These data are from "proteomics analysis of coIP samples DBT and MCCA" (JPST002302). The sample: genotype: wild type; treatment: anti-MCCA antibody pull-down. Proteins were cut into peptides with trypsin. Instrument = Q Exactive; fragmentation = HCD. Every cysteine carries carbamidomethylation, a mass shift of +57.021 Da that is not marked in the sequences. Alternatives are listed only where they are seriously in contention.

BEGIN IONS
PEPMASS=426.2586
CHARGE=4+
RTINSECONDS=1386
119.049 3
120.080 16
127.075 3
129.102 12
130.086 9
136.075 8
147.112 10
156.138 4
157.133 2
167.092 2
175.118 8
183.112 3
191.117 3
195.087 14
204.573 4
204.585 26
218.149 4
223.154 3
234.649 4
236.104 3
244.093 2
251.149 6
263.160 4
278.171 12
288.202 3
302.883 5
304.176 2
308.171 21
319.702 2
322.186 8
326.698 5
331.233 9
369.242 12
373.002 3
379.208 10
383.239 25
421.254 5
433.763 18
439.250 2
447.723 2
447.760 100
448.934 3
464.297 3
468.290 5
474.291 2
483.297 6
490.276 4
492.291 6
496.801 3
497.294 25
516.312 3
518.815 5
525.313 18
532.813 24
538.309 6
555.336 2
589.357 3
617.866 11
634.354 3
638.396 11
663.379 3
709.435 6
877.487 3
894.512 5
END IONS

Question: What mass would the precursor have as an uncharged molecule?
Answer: (m/z − 1.00728) × 4 = 1701.005 Da.

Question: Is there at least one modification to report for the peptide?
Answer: No, none.

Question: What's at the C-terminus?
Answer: Lysine, written K.

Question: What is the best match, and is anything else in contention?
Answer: RRIEPLEVALGHLAK
Assignment confidence: near certain, 99%

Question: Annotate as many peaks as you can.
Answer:
m/z 147.112: y1 +K
m/z 218.149: y2 +A
m/z 331.233: y3 +L
m/z 468.290: y4 +H
m/z 234.649: y4++
m/z 525.313: y5 +G
m/z 263.160: y5++
m/z 638.396: y6 +L
m/z 319.702: y6++
m/z 709.435: y7 +A
m/z 555.336: b4
m/z 278.171: b4++
m/z 326.698: b5++ +P
m/z 383.239: b6++ +L
m/z 894.512: b7 +E
m/z 447.760: b7++
m/z 497.294: b8++ +V
m/z 532.813: b9++ +A
m/z 589.357: b10++ +L
m/z 617.866: b11++ +G
m/z 129.102: y1-H2O
m/z 130.086: y1-NH3
m/z 538.309: b4-NH3
m/z 877.487: b7-NH3
m/z 439.250: b7-NH3++
m/z 167.092: GH-CO internal
m/z 195.087: GH internal
m/z 223.154: HL-CO internal
m/z 251.149: HL internal
m/z 308.171: LGH internal
m/z 322.186: HLA internal
m/z 379.208: ALGH internal
m/z 421.254: LGHL internal

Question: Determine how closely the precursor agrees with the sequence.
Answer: By calculation the m/z is 426.2585, which means an error of +0.2 ppm.

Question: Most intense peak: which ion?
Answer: Assignment for m/z 447.760: b7++, i.e. the first 7 residues (RRIEPLE), charge 2+.